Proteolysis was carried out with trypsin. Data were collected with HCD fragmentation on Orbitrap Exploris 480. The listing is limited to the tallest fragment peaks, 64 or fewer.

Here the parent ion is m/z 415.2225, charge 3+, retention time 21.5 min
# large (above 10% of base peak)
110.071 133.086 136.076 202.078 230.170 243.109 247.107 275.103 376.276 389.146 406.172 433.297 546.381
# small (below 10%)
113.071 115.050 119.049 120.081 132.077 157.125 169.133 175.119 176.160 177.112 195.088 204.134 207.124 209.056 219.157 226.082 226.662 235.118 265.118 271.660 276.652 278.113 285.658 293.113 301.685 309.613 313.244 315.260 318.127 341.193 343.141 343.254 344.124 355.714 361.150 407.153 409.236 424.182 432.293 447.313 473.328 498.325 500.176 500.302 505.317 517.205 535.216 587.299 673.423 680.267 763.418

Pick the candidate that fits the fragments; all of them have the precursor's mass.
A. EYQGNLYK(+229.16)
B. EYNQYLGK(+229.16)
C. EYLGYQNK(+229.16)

EYNQYLGK(+229.16), listed as B. The b and y ion matches total 2 for A, 6 for B and 2 for C.

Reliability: secure
Ion assignments:
| m/z | ion |
|---|---|
| 136.08 | imm(Y) |
| 230.17 | intact tag |
| 243.11 | int NQ |
| 265.12 | a2 |
| 275.10 | b2-H2O |
| 278.11 | int YN |
| 293.11 | b2 |
| 376.28 | y1 |
| 389.15 | b3-H2O |
| 406.17 | int YNQ |
| 407.15 | b3 |
| 433.30 | y2 |
| 517.21 | b4-H2O |
| 535.22 | b4 |
| 546.38 | y3 |
| 680.27 | b5-H2O |